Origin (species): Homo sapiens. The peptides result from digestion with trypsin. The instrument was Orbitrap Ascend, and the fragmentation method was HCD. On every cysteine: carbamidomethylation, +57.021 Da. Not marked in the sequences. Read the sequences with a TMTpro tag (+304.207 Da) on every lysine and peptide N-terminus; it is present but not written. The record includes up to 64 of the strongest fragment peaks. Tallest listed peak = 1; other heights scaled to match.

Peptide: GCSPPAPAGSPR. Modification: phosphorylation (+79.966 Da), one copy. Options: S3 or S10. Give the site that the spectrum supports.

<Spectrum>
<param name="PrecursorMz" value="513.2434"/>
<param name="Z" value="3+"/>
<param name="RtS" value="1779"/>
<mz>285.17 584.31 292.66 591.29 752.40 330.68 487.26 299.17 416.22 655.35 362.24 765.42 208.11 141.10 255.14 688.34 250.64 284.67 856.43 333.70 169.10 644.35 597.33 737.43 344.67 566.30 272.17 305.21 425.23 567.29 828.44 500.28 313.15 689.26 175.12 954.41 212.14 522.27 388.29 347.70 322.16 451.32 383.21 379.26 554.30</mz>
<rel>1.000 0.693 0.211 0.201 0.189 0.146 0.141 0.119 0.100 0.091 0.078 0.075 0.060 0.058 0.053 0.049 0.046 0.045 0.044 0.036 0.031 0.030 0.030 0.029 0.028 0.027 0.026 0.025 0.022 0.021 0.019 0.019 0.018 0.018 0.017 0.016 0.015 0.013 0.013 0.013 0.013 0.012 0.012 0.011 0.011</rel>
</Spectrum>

It sits on S3: GCS(+79.97)PPAPAGSPR. The evidence from y6++ at 292.66, y6+ at 584.31 and y8+ at 752.40 fits S3 and not S10.

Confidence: 0.99
Fragment assignments: 141.10: internal PA-CO, 169.10: internal PA, 175.12: y1+, 255.14: y2-NH3+, 272.17: y2+, 292.66: y6++, 305.21: tag ion, 313.15: internal PAGS, 362.24: b1+, 416.22: y4+, 425.23: y9++, 487.26: y5+, 522.27: b2+, 566.30: y6-H2O+, 567.29: y6-NH3+, 584.31: y6+, 591.29: b3-H3PO4+, 655.35: y7+, 688.34: b4-H3PO4+, 689.26: b3+, 752.40: y8+, 856.43: b6-H3PO4+, 954.41: b6+